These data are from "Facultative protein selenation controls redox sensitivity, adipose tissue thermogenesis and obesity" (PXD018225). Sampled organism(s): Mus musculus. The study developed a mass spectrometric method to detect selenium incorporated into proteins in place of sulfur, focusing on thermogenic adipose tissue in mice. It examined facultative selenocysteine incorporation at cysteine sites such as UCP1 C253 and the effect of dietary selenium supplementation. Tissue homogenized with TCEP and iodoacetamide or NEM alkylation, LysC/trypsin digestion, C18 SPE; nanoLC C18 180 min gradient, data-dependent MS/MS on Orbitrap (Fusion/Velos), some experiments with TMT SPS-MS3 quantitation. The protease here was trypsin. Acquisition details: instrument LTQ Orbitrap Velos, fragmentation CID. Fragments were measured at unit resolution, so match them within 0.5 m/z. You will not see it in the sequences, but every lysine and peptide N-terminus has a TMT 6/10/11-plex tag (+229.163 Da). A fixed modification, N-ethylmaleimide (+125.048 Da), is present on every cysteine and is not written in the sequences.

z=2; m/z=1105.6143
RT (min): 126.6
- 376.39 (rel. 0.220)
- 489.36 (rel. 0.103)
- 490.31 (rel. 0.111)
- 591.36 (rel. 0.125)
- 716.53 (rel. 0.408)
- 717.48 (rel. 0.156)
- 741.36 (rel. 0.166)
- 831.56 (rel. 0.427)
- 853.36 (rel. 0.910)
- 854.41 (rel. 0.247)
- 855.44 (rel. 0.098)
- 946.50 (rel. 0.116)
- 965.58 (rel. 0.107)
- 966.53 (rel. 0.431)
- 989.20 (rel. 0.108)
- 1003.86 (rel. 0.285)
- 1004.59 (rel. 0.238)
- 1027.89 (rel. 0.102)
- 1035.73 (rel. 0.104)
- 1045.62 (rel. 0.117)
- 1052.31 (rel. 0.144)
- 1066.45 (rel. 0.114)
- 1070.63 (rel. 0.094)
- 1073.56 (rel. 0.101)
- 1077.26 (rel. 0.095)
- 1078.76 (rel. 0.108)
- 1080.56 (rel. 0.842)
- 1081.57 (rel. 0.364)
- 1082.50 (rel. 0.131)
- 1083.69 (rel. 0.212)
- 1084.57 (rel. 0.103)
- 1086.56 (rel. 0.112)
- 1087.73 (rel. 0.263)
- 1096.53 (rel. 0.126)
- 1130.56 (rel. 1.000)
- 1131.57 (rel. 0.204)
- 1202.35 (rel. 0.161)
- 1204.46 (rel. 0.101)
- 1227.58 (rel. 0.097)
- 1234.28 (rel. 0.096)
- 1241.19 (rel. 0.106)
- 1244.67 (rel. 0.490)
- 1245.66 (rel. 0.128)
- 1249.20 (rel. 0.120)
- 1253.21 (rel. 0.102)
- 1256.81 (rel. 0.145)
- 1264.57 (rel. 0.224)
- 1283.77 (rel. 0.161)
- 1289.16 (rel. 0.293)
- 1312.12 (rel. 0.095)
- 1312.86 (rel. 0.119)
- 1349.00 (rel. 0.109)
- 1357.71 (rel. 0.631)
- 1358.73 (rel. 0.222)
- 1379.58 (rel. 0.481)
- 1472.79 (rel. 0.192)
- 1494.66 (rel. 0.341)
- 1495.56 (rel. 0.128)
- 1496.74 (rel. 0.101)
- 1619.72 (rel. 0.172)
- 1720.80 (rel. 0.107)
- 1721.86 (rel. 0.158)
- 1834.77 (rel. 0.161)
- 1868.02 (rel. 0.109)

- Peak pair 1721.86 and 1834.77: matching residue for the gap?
  The gap comes to 112.91. The residue that fits is leucine or isoleucine (L/I), residue mass 113.08.

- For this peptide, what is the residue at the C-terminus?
  It is lysine (K).

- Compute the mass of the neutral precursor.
  That works out to 2209.214 Da: (m/z − 1.00728) × 2.

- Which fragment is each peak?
  376.39 → y1
489.36 → y2
716.53 → y4
831.56 → y5
946.50 → y6
1130.56 → y8
1244.67 → y9
1357.71 → y10
1472.79 → y11
1619.72 → y12
1720.80 → y13
1868.02 → y14
490.31 → b2
591.36 → b3
853.36 → b5
966.53 → b6
1080.56 → b7
1264.57 → b9
1379.58 → b10
1494.66 → b11
1721.86 → b13
1834.77 → b14
1227.58 → y9-NH3
1096.53 → precursor-H2O++
717.48 → y4 13C
854.41 → b5 13C
1081.57 → b7 13C
1131.57 → y8 13C
1245.66 → y9 13C
1358.73 → y10 13C
1495.56 → b11 13C

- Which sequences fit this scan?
  LFTFDLNPSDDNILK (99%)

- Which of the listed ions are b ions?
  b2, b3, b5, b6, b7, b9, b10, b11, b13 and b14.

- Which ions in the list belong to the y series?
  y1, y2, y4, y5, y6, y8, y9, y10, y11, y12, y13 and y14.

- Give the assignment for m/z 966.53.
  The signal at m/z 966.53 is annotated b6: the first 6 residues (LFTFDL), charge 1+.

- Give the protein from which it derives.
  Plexin-D1 (Plxnd1, Q3UH93), residues 254 to 268.